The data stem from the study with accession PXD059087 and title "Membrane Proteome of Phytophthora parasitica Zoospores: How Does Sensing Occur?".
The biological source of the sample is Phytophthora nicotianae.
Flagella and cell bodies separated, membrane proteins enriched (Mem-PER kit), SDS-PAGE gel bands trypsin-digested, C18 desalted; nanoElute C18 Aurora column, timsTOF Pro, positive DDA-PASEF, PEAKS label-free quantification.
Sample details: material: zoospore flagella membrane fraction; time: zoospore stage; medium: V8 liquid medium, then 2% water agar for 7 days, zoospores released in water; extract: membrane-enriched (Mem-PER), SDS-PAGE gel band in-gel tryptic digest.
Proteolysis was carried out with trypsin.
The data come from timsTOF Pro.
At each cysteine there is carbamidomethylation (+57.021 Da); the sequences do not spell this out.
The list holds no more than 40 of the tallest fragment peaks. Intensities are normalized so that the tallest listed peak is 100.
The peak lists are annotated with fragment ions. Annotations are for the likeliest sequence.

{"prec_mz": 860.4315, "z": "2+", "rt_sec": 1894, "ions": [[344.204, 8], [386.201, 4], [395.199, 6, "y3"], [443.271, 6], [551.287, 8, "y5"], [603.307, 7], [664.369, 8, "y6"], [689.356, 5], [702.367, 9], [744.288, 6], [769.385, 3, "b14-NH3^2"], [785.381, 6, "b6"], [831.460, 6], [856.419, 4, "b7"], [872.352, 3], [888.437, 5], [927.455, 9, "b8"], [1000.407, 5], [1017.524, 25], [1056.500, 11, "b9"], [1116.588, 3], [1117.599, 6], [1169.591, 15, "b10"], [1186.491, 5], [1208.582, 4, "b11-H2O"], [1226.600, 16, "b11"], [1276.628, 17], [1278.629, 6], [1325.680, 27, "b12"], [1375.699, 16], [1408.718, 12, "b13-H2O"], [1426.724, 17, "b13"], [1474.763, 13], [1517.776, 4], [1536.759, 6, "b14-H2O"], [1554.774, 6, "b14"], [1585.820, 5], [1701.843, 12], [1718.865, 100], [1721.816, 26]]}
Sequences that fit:
1. ERQELEAAEIGVTQF [99%]
Mods: none; Elemental formula: C74H118N20O27; Calculated monoisotopic mass: 1718.8475 Da; Mass error: +0.5 ppm; Intensity explained: 34%; Backbone bonds with an ion: 9 of 14; Species: Phytophthora nicotianae; Measured neutral mass: 1718.848 Da; Termini: one end was not made by the enzyme; Order not fixed by the main ion series: E1-E6